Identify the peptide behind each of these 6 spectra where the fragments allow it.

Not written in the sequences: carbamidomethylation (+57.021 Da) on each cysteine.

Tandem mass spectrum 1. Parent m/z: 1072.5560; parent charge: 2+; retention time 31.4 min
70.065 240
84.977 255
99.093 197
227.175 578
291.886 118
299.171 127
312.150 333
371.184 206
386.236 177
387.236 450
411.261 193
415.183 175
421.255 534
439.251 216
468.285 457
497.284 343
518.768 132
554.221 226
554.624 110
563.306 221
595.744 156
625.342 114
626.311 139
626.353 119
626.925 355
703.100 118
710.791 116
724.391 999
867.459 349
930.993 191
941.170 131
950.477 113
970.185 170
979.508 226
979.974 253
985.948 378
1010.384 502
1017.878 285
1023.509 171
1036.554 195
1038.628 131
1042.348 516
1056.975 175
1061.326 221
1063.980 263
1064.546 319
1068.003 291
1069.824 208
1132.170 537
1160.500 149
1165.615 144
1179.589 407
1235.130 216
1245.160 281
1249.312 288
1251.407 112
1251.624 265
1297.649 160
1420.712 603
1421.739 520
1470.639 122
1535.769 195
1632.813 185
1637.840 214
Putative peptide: VADPIEVGIAAEGLQEMFVR
Conf.: 90%
Mods: none
Observed mass: 2143.097 Da
Peak identities:
70.065  immonium P
421.255  y3+
724.391  b7+
979.508  y8+
1165.615  b12+
1179.589  y10+

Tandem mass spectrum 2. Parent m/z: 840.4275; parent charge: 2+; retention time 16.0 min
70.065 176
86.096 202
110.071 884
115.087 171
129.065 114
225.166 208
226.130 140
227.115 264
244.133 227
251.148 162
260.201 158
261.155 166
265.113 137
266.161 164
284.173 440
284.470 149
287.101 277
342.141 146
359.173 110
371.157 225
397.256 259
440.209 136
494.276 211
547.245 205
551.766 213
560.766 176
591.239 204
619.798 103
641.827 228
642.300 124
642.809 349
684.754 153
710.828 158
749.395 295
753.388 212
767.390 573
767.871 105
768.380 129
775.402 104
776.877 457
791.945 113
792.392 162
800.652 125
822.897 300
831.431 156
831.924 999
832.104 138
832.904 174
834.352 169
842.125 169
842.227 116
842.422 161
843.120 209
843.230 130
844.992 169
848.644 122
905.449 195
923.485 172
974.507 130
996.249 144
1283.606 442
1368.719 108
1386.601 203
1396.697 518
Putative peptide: SRDASFIQNTYLHK
Conf.: 90%
Mods: none
Observed mass: 1678.840 Da
Peak identities:
86.096  immonium L/I
110.071  immonium H
226.130  b2-H2O+
227.115  b2-NH3+
251.148  internal LH
266.161  y2-H2O+
284.173  y2+
342.141  b3-NH3+
359.173  b3+
397.256  y3+
551.766  b10-H2O++
560.766  b10++
642.300  b11++
767.390  b13++
775.402  y6+
831.431  parent-H2O++
831.924  parent-NH3++
905.449  b8+
1283.606  b11+
1396.697  b12+

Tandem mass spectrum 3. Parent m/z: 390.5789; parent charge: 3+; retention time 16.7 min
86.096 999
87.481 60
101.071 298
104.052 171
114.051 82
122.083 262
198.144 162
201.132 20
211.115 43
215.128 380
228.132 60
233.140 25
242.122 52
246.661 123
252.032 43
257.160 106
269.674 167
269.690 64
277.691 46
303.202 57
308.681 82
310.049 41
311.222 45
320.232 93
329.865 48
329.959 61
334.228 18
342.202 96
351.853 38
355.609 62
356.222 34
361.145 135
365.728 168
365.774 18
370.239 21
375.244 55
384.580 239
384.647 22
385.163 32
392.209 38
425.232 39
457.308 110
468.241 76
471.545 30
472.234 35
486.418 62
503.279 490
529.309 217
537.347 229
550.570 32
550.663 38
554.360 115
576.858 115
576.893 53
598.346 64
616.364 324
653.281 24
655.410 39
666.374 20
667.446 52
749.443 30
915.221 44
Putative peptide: QKLALIEVQK
Conf.: 60%
Observed mass: 1168.715 Da
Peak identities:
86.096  immonium L/I
101.071  a1+
228.132  internal VQ
257.160  b2+
277.691  b5++
308.681  y5++
334.228  b6++
342.202  internal IEV
356.222  y6-H2O++
370.239  b3+
384.580  parent-H2O+++
503.279  y4+
537.347  b5-NH3+
554.360  b5+
598.346  y5-H2O+
616.364  y5+
667.446  b6+

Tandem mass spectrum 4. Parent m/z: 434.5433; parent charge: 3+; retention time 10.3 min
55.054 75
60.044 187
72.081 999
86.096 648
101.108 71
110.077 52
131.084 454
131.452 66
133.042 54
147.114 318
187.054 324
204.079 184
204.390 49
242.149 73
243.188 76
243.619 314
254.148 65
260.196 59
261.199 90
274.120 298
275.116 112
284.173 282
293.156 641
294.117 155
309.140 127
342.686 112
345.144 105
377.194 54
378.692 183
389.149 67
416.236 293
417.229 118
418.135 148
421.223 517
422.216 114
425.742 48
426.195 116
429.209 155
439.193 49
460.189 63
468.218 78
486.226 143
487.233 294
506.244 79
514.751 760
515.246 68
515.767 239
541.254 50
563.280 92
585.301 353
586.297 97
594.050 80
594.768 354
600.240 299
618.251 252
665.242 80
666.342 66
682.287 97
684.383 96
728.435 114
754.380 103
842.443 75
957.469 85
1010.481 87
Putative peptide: APKM[Oxidation]ESGVDSHK
Conf.: 70%
Observed mass: 1300.608 Da
Peak identities:
60.044  immonium S
72.081  immonium V
101.108  immonium K
147.114  y1+
243.619  y4++
284.173  y2+
293.156  y5++
439.193  internal VDSH
468.218  y4-H2O+
486.226  y4+
585.301  y5+

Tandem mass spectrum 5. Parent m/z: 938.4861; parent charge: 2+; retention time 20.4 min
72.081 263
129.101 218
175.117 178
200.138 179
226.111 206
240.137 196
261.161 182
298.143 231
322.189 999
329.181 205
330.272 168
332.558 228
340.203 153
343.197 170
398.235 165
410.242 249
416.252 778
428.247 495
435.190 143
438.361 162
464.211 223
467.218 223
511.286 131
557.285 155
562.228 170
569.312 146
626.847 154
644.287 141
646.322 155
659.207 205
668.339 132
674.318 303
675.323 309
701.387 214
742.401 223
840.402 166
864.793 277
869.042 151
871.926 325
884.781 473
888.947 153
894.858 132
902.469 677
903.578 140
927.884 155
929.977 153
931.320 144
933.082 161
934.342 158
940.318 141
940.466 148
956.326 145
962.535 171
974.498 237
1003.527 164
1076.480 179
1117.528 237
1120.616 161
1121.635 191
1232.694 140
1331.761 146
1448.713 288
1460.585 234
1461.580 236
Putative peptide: AAVSVEGKMTPPLTGDFR
Conf.: 90%
Mods: none
Observed mass: 1874.958 Da
Peak identities:
72.081  immonium V
175.117  y1+
322.189  y2+
329.181  b4+
410.242  b5-H2O+
428.247  b5+
557.285  b6+
742.401  b8+
902.469  y8+
929.977  parent-NH3++
974.498  b10+
1003.527  y9+
1117.528  y10-NH3+
1448.713  y13+

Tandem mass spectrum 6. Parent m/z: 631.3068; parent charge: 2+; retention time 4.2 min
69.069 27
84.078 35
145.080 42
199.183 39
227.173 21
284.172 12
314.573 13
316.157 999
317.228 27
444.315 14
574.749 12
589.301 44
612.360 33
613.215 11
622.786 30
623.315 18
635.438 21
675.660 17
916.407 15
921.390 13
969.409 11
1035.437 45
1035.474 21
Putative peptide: ILDDTDNQATR
Conf.: 60%
Observed mass: 1260.599 Da
Peak identities:
199.183  a2+
227.173  b2+
589.301  y5+
622.786  parent-NH3++
969.409  b9-NH3+
1035.437  y9+

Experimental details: Proteolysis: trypsin. MS/MS fragmentation: CID.